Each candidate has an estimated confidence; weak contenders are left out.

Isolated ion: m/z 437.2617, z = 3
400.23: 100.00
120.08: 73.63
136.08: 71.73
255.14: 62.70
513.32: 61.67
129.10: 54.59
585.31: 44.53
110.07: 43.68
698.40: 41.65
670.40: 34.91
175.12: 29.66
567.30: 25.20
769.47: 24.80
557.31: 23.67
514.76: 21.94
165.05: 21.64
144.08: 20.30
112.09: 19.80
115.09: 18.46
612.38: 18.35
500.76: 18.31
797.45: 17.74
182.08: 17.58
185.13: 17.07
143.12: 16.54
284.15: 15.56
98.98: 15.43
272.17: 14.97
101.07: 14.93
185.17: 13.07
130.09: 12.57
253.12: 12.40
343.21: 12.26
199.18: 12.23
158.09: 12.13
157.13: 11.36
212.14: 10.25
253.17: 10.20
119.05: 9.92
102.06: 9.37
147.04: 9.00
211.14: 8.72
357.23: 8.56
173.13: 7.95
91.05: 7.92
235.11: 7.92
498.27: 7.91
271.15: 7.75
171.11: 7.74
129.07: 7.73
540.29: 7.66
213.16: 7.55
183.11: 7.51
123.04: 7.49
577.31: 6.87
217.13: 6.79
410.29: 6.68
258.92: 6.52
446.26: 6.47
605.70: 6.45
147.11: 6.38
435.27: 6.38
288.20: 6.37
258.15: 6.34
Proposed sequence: NRVQSLVLGAPR - 0.99
Modifications: none; Explained intensity: 45%; Bond coverage: 9 of 11; Neutral mass: 1308.763 Da; Residues the ladder does not order: N1-R2, V3-Q4
Peak labels: 101.07 -> immonium Q, 112.09 -> immonium R-NH3, 158.09 -> y1-NH3, 175.12 -> y1, 255.14 -> y2-NH3, 271.15 -> b2, 272.17 -> y2, 284.15 -> b5-H2O 2+, 343.21 -> y3, 400.23 -> y4, 498.27 -> b4, 513.32 -> y5, 567.30 -> b5-H2O, 585.31 -> b5, 612.38 -> y6, 670.40 -> a6, 698.40 -> b6, 769.47 -> a7, 797.45 -> b7

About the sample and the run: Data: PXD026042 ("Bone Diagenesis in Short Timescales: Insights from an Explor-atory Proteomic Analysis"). Material from Rattus rattus was analysed. Exploratory bottom-up proteomics of rat limb bones to see how post-mortem conditions affect bone protein decay over short forensic timescales. Whole carcasses and excised fleshed limbs were exposed on a plastic surface, and defleshed bones were buried in soil. Samples were retrieved at intervals over 28 weeks, with 0-week controls. Bone decalcified in 10% formic acid; the insoluble pellet was extracted with guanidine hydrochloride, buffer-exchanged, reduced, alkylated, trypsin-digested and C18-desalted; nanoLC-MS/MS on a Q Exactive Plus with a top-10 DDA method. Experimental condition: material: limb bone; extract: acid-insoluble guanidine hydrochloride extract. enzyme=trypsin.